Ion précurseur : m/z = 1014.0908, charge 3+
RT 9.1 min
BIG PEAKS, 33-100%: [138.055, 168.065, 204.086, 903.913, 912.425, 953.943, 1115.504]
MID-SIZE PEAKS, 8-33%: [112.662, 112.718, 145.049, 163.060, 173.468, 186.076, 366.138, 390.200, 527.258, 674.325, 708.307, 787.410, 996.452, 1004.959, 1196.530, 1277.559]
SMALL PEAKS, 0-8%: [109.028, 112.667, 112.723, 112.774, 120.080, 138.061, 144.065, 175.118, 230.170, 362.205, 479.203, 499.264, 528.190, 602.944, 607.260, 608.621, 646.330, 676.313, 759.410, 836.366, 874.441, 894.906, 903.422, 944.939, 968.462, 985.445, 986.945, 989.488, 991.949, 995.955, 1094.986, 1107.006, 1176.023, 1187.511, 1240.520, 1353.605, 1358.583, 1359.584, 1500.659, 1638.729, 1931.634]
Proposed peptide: (tmt)-C(cam)HFLSN(HexNAc2Hex5)QTQGSC(cam)R
Probability correct: 0.90
Formula: C117[13C]4H195N26[15N]O59S2
Calculated mass: 3039.2634 Da
Precursor mass error: -4.2 ppm
Bond coverage: 10 of 12
Protein's organism: Chaetomium thermophilum
Peak labels:
120.08 → imm F
138.06 → oxonium HexNAc fragment
144.07 → oxonium HexNAc fragment
168.07 → oxonium HexNAc-2H2O
175.12 → y1
186.08 → oxonium HexNAc-H2O
204.09 → oxonium HexNAc
230.17 → intact tag
362.21 → a1
366.14 → oxonium HexHexNAc
390.20 → b1
479.20 → y4
499.26 → a2
527.26 → b2
528.19 → oxonium Hex2HexNAc
607.26 → y5
608.62 → Y0³⁺
646.33 → a3
674.33 → b3
676.31 → Y1³⁺
708.31 → y6
759.41 → a4
787.41 → b4
836.37 → y7
874.44 → b5
912.43 → Y0²⁺
1115.50 → Y2²⁺
1196.53 → Y3²⁺
1277.56 → Y4²⁺
1358.58 → Y5²⁺

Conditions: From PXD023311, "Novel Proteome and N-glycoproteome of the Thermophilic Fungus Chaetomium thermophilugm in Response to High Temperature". Organism(s): Thermochaetoides thermophila. Sample details: strain: CGMCC 3.17990; material: mycelium; medium: CCM medium; time: 3 days growth; temperature: 30, 50 and 55 °C mixed in one TMT set; fraction: 16. The protease here was trypsin. The spectra come from Q Exactive Plus, and fragmentation was by HCD.